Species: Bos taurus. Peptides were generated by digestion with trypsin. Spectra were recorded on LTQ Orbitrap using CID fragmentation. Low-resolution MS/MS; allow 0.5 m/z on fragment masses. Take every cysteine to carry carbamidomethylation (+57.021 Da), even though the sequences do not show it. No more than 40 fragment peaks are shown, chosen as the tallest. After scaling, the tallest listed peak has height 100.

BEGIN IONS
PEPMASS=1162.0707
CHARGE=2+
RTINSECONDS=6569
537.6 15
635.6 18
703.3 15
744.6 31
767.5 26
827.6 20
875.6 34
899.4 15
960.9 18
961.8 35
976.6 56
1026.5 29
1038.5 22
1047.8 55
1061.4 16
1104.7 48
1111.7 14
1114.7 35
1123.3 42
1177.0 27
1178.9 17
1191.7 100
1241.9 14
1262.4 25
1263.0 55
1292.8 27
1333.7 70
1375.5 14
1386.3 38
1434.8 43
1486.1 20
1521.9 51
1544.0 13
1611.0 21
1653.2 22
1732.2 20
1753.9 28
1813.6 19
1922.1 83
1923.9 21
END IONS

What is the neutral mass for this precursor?
With 1.00728 as the proton mass, (m/z − 1.00728) × 2 = 2322.127 Da.

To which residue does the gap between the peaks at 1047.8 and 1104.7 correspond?
The step is 56.9; glycine (G) has residue mass 57.0 and matches it.

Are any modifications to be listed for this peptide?
None.

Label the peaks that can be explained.
- y7, 744.6
- y8 +M, 875.6
- y9 +T, 976.6
- y10 +A, 1047.8
- y11 +G, 1104.7
- y12 +S, 1191.7
- y13 +A, 1263.0
- y14 +A, 1333.7
- y15 +T, 1434.8
- y16 +S, 1521.9
- y17 +M, 1653.2
- y18 +T, 1753.9
- y20 +PA, 1922.1
- y20 2+, 961.8
- b11, 1061.4
- b12-H2O, 1114.7

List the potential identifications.
QTTAPATMSTAASGATMGLVEQAK [0.99]

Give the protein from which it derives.
Calcium/calmodulin-dependent protein kinase type II subunit beta (CAMK2B, Q3MHJ9), residues 319 to 342.

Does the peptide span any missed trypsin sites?
No, none.

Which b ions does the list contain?
b11.